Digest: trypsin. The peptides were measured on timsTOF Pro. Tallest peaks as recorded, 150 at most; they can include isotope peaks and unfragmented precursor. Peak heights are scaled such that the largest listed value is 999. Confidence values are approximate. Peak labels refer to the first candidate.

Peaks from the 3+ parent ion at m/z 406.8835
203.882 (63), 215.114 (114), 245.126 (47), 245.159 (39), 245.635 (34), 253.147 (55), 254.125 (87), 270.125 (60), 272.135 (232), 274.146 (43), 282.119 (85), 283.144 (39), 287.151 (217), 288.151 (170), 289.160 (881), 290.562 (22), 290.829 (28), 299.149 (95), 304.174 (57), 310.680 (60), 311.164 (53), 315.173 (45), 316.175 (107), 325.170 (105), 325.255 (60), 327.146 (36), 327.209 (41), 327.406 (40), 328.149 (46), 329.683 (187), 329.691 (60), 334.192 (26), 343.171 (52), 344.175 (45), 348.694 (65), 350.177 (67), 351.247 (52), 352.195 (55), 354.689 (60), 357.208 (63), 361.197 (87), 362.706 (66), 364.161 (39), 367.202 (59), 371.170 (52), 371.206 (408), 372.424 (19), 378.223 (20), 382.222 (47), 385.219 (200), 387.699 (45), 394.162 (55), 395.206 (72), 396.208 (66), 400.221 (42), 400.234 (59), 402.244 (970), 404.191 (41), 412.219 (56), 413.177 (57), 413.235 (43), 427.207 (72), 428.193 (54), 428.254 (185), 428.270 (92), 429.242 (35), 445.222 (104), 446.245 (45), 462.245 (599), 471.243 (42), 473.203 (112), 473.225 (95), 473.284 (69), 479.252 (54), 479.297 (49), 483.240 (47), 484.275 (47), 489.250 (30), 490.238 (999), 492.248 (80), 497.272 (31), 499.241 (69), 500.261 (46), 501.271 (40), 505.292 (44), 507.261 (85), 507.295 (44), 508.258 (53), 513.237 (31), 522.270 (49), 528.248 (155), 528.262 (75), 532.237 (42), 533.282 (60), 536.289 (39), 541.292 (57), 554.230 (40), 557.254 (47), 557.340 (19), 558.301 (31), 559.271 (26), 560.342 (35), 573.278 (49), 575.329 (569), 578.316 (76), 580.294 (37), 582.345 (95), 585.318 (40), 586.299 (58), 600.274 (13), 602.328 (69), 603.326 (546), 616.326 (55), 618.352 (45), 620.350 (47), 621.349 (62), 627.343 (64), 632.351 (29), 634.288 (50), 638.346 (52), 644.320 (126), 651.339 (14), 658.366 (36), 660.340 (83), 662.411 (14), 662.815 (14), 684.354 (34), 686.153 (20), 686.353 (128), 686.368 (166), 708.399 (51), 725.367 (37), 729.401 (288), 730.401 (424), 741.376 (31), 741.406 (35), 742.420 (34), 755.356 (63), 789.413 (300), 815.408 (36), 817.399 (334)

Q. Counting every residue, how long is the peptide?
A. Number of residues: 11.

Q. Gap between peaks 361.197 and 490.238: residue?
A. Gap of 129.041 observed, consistent with residue mass 129.043 for glutamate (E).

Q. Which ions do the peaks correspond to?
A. y3 289.160 | y4 402.244 | y5 533.282 | y6 616.326 | y7 729.401 | y10 2+ 536.289 | b2 304.174 | b3 361.197 | b4 490.238 | b5 603.326 | b6 686.368 | b7 817.399 | y2-NH3 215.114 | y3-NH3 272.135 | y4-NH3 385.219 | b2-NH3 287.151 | b4-NH3 473.203 | b5-H2O 585.318 | b5-NH3 586.299 | a4 462.245 | a5 575.329 | a6 658.366 | internal RGE 343.171

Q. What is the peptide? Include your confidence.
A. FRGELT[-18.0106]MLGGR (fairly confident, 90%)